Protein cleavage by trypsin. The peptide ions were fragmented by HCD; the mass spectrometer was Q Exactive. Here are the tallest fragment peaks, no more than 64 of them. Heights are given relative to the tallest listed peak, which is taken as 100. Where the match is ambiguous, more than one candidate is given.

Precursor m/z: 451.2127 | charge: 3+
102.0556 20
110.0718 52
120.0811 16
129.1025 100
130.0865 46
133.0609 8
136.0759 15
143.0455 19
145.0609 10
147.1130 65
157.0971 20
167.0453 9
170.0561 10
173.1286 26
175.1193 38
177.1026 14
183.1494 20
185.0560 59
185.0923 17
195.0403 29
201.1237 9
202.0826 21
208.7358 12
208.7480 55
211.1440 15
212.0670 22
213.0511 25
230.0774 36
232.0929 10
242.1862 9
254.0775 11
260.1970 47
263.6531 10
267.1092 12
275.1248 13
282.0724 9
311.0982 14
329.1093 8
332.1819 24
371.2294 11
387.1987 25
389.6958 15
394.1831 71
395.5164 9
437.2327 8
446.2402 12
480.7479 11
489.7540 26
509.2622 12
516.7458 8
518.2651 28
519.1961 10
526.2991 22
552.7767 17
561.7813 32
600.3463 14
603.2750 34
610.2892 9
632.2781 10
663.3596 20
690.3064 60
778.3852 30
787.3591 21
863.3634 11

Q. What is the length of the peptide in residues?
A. The peptide is 12 residues long.

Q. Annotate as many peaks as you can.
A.
mz,ion
147.1130,y1 +K
260.1970,y2 +L
526.2991,y4 +HE
263.6531,y4++
663.3596,y5 +H
332.1819,y5++
778.3852,y6 +D
389.6958,y6++
446.2402,y7++ +I
489.7540,y8++ +S
518.2651,y9++ +G
561.7813,y10++ +S
230.0774,b2 +DN
129.1025,y1-H2O
130.0865,y1-NH3
242.1862,y2-H2O
371.2294,y3-H2O
437.2327,y7-H2O++
480.7479,y8-H2O++
552.7767,y10-H2O++
610.2892,y11-NH3++
212.0670,b2-H2O
213.0511,b2-NH3
202.0826,a2
145.0609,int. SG
173.1286,int. SI-CO
201.1237,int. SI
232.0929,int. SGS
267.1092,int. HE
275.1248,int. HH
519.1961,int. DHHE
102.0556,imm(E)
110.0718,imm(H)

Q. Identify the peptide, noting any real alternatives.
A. DNSGSIDHHELK (99%)